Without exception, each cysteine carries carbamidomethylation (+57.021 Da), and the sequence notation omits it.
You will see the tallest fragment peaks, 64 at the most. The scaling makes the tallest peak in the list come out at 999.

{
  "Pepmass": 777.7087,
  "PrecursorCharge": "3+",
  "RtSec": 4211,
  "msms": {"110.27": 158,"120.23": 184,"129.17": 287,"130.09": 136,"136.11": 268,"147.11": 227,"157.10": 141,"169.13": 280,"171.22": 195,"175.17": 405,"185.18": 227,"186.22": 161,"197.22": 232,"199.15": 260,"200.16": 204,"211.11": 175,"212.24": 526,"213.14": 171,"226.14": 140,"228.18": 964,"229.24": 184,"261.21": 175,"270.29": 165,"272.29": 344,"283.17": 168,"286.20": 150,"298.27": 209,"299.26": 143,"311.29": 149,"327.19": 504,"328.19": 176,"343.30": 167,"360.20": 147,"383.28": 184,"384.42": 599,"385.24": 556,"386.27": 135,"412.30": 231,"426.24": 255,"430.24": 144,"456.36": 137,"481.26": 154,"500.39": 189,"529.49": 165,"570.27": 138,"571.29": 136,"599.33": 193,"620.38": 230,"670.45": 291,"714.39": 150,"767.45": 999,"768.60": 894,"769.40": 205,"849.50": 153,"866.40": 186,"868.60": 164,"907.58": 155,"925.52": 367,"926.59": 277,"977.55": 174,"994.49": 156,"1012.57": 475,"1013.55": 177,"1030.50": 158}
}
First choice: VQVVM(+15.99)SDMAPNMSGTPAVDIPR 40% / VQVVMSDM(+15.99)APNMSGTPAVDIPR 35% / VQVVMSDMAPNM(+15.99)SGTPAVDIPR 20%
Too few site-determining ions to place the modification firmly.
Measured neutral mass: 2330.104 Da
Assignments, taking the likeliest candidate: 157.10 y1-H2O, 175.17 y1, 211.11 b2-NH3, 228.18 b2, 272.29 y2, 327.19 b3, 384.42 y7 2+, 385.24 y3, 386.27 y3 M+1, 426.24 b4, 500.39 y4, 599.33 y5, 670.45 y6, 767.45 y7, 868.60 y8, 907.58 b18-H2O 2+ or y9-H2O, 925.52 y9, 926.59 y9 M+1, 977.55 b9, 1012.57 y10, 1013.55 y10 M+1, 1030.50 b20 2+

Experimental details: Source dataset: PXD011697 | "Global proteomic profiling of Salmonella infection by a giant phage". Conditions of this sample: organism: Salmonella enterica serovar Typhimurium; material: cells; medium: M9CA medium with glucose. The proteins underwent trypsin digestion. The instrument was Orbitrap Fusion Lumos. Fragment masses are of low resolution, good to about 0.5 m/z.